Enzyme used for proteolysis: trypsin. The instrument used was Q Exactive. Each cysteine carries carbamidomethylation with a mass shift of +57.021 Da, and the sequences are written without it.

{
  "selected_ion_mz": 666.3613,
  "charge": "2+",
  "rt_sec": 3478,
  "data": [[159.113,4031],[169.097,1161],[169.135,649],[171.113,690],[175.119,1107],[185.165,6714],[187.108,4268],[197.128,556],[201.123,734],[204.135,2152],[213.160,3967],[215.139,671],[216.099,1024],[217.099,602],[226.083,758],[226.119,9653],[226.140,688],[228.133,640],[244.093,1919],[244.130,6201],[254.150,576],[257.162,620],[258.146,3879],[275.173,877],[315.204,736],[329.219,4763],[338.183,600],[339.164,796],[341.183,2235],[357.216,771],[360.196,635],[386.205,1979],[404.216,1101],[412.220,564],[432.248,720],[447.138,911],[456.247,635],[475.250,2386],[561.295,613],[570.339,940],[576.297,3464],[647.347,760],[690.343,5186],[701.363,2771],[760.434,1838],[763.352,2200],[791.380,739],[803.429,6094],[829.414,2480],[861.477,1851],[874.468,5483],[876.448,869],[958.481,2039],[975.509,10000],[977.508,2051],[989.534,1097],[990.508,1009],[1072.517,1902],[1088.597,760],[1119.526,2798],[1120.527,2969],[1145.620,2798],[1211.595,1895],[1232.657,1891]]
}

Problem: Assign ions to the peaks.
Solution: 275.173 y2, 404.216 y3, 475.250 y4, 576.297 y5, 690.343 y6, 803.429 y7, 874.468 y8, 975.509 y9, 1088.597 y10, 1145.620 y11, 1232.657 y12, 187.108 b2, 244.130 b3, 357.216 b4, 257.162 y2-H2O, 258.146 y2-NH3, 386.205 y3-H2O, 958.481 y9-NH3, 169.097 b2-H2O, 226.119 b3-H2O, 159.113 a2, 329.219 a4, 171.113 int. GL, 197.128 int. LT-H2O, 215.139 int. LT, 216.099 int. NT, 228.133 int. LN

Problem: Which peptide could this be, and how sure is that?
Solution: VSGLTALNTAEQK
Assignment confidence: high, 99%

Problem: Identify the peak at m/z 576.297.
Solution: mz=576.297; ion=y5; description=the last 5 residues (TAEQK), charge 1+

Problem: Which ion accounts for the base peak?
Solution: m/z 975.509 is labelled y9, which refers to the last 9 residues (TALNTAEQK), charge 1+.

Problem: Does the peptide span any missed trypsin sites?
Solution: No.